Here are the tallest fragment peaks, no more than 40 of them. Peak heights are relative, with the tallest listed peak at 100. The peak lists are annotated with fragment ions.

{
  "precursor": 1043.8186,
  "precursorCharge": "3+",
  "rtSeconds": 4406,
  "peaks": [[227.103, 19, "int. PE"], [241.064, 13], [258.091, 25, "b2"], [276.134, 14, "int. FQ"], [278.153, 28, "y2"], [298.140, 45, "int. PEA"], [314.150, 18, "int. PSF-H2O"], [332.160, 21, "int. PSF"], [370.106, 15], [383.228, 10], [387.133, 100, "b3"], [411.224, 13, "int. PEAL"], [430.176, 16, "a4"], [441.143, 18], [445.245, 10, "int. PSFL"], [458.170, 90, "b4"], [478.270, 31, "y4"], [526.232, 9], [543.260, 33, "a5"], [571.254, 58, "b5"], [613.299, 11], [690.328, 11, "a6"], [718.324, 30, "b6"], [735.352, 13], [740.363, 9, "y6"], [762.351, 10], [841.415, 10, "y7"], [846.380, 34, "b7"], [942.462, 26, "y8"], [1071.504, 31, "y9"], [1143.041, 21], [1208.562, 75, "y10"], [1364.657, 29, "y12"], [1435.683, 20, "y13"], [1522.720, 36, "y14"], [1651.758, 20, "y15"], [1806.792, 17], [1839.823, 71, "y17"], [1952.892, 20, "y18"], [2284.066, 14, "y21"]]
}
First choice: C(cam)PEALFQPSFLGMESAGVHETTFN(deam)SIMK
Reliability: high, 98%
Chemical formula: C138H209N33O44S3; Theoretical neutral mass: 3128.4293 Da; Precursor mass error: +1.5 ppm; Intensity explained: 87%; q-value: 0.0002

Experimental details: Organism(s): Schistosoma mansoni. Conditions of this sample: material: esophageal fragment; time: adult, 45 days after mouse infection. Digest: trypsin.